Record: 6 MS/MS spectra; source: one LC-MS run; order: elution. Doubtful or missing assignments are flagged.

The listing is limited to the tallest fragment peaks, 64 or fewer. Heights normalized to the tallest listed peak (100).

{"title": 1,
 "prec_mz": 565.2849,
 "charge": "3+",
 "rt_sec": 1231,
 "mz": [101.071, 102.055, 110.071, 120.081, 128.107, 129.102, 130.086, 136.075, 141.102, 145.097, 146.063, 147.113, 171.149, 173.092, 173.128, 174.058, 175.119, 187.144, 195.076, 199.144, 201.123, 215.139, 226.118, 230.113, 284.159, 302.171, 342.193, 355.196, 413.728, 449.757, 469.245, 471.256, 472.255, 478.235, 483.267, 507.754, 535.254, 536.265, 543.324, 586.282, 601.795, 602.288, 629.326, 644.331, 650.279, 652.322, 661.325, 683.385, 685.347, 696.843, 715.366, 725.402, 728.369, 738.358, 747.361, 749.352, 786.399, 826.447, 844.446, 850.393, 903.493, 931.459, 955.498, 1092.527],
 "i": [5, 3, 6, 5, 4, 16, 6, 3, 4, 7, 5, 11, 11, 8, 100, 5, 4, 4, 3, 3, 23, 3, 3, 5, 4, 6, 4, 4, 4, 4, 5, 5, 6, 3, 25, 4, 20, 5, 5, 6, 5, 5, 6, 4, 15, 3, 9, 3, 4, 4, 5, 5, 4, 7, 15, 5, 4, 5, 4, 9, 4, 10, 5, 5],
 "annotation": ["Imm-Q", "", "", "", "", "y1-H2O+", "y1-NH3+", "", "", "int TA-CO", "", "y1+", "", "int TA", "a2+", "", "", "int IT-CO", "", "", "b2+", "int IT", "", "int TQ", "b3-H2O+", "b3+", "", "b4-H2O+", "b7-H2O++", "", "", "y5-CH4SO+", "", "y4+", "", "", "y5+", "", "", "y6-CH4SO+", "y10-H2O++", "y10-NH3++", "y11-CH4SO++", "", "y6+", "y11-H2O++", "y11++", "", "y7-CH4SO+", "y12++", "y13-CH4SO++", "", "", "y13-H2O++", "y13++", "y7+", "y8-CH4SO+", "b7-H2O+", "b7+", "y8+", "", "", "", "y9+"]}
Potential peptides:
* SITATQK(+114.04)TVDGPSM(+15.99)K: 99%
Bond coverage: 10 of 14
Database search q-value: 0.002
Measured neutral mass: 1692.833 Da

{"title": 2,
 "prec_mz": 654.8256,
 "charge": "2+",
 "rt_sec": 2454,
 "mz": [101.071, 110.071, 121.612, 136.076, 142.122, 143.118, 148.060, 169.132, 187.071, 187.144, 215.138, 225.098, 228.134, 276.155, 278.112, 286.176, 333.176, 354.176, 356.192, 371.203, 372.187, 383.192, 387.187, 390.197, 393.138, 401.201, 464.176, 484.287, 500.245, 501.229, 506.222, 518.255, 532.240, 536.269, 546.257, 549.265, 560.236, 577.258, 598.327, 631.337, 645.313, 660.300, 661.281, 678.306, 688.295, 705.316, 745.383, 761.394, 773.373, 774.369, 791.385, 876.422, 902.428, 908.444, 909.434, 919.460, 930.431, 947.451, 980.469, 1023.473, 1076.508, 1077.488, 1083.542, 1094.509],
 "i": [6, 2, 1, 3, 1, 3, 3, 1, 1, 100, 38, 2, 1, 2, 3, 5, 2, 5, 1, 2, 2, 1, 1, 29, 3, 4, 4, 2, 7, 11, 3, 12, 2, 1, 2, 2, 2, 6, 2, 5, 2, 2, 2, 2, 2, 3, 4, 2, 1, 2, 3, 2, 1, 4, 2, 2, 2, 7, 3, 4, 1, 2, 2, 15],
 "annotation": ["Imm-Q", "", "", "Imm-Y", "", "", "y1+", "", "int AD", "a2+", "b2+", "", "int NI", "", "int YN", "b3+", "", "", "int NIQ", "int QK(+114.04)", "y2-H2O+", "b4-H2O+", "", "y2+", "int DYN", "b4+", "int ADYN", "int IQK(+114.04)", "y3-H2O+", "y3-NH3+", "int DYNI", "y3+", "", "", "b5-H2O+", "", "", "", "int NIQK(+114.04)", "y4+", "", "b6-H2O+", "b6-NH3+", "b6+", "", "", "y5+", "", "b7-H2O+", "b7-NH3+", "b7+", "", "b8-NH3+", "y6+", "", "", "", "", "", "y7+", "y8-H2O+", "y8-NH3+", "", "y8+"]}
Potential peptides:
* TLADYNIQK(+114.04)E: 99%
Bond coverage: 8 of 9
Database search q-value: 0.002
Measured neutral mass: 1307.637 Da

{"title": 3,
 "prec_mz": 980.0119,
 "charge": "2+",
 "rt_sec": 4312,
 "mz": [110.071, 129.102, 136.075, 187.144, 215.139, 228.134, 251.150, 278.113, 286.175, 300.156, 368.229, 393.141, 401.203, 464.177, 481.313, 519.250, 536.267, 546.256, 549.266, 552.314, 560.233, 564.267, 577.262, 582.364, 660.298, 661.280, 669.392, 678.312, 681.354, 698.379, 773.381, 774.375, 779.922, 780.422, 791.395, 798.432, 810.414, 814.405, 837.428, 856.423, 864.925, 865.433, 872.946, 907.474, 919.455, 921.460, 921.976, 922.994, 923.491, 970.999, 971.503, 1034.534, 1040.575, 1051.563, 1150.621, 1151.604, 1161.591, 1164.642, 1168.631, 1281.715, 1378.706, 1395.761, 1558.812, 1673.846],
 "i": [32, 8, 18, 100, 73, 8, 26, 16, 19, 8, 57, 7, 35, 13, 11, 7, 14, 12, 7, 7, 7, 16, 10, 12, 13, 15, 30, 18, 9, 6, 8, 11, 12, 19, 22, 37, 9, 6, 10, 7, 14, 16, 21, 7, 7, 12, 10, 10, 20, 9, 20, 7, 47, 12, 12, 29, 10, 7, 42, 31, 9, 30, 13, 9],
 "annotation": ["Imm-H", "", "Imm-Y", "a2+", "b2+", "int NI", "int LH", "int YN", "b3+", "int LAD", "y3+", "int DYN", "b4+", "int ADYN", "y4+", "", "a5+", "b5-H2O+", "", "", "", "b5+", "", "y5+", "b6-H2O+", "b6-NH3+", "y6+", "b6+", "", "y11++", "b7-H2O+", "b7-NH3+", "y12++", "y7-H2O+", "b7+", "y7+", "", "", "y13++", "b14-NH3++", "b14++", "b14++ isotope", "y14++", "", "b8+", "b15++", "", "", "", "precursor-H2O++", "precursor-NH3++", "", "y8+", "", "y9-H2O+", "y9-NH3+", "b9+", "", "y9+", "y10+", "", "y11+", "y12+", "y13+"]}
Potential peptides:
* TLADYNIQK(+114.04)ESTLHLV: 99%
Bond coverage: 14 of 15
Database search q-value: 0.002
Measured neutral mass: 1958.009 Da

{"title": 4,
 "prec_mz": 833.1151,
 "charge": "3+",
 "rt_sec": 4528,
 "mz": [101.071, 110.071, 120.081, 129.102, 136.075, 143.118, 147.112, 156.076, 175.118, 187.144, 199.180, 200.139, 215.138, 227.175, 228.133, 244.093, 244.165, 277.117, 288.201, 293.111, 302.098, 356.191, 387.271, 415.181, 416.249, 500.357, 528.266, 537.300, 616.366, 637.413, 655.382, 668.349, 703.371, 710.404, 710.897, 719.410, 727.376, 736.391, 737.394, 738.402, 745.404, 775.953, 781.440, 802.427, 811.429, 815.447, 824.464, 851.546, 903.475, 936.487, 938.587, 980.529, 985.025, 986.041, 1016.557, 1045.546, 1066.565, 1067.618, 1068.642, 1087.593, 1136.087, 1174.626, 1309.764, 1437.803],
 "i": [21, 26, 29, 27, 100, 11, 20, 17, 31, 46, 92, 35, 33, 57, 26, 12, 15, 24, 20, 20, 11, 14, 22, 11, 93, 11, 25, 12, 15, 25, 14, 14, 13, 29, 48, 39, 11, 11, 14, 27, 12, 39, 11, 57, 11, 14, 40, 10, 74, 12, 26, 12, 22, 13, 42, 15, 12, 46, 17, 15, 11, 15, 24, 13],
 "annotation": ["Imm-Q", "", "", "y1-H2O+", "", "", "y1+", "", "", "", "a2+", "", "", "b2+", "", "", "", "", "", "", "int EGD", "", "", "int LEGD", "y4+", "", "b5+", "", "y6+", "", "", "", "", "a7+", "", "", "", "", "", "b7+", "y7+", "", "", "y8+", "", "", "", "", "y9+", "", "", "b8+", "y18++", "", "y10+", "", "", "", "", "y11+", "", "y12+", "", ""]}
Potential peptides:
* LLEGDPLK(+114.04)VDQSALTGESLPATK via the M+1 peak: 99%
Bond coverage: 13 of 22
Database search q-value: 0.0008
Measured neutral mass: 2496.323 Da (M+1 peak)

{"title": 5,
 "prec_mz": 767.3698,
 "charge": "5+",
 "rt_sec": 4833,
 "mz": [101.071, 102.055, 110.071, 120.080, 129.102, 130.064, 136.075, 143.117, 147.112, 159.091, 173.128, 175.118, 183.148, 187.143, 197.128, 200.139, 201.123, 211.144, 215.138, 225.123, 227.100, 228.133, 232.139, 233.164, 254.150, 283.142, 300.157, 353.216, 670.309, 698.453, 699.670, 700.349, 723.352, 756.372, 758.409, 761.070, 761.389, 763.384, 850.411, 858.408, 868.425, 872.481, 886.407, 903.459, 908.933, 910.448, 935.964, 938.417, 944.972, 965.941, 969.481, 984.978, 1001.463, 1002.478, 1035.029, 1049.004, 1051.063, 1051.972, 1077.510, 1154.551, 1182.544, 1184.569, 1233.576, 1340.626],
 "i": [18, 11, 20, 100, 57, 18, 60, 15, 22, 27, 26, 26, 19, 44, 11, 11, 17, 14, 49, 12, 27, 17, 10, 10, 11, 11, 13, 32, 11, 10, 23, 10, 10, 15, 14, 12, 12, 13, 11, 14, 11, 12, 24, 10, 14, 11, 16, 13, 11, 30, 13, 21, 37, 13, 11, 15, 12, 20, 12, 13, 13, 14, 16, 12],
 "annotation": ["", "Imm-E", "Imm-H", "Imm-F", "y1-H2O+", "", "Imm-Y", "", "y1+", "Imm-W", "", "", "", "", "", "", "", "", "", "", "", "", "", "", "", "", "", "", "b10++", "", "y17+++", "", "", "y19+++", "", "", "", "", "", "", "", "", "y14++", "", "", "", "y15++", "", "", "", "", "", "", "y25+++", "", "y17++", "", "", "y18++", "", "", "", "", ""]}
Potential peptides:
* WFDTNYHYIVPELGPEVNFSYASHK(+114.04)AVNEYK via the M+1 peak: 60%
* WFDTNYHYIVPELGPEVNFSYASHKAVNEYK(+114.04) via the M+1 peak: 10%
Measured neutral mass: 3831.813 Da (M+1 peak)

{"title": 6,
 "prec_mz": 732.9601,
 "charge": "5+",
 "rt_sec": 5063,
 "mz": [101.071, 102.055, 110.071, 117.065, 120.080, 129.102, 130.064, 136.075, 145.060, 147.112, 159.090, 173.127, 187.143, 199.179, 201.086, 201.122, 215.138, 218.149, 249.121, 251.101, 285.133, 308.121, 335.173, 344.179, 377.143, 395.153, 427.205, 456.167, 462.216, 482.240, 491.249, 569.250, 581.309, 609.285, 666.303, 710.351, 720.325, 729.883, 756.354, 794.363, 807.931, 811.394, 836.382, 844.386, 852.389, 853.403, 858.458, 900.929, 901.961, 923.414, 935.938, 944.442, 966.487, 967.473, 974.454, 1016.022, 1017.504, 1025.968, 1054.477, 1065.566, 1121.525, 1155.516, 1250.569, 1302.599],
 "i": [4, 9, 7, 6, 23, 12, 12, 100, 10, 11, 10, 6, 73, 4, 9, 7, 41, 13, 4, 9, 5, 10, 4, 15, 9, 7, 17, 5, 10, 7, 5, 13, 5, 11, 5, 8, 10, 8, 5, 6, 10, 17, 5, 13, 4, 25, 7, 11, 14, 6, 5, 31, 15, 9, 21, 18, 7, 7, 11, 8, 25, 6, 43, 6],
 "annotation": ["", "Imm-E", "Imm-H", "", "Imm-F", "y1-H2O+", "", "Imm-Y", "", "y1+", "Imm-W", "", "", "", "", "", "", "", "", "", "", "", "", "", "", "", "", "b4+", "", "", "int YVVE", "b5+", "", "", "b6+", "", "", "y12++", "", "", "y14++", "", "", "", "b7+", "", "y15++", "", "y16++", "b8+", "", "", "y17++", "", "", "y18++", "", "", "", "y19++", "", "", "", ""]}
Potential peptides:
* NPEDIPWAEAGADYVVESTGVFTDKDK(+114.04)AAAHLK via the M+2 peak: 45%
* NPEDIPWAEAGADYVVESTGVFTDK(+114.04)DKAAAHLK via the M+2 peak: 30%
* NPEDIPWAEAGADYVVESTGVFTDKDKAAAHLK(+114.04) via the M+2 peak: 10%
Measured neutral mass: 3659.764 Da (M+2 peak)

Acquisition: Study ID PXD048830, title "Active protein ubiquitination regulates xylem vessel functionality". This sample is of Arabidopsis thaliana origin. Conditions of this sample: material: seedling; treatment: dexamethasone (DEX); dose: 10 uM; time: 6 h; medium: Murashige and Skoog medium; extract: ubiquitin remnant (K-ε-GG) peptide immunoprecipitation. The proteins had been digested by trypsin. Setup: Q Exactive Plus, HCD.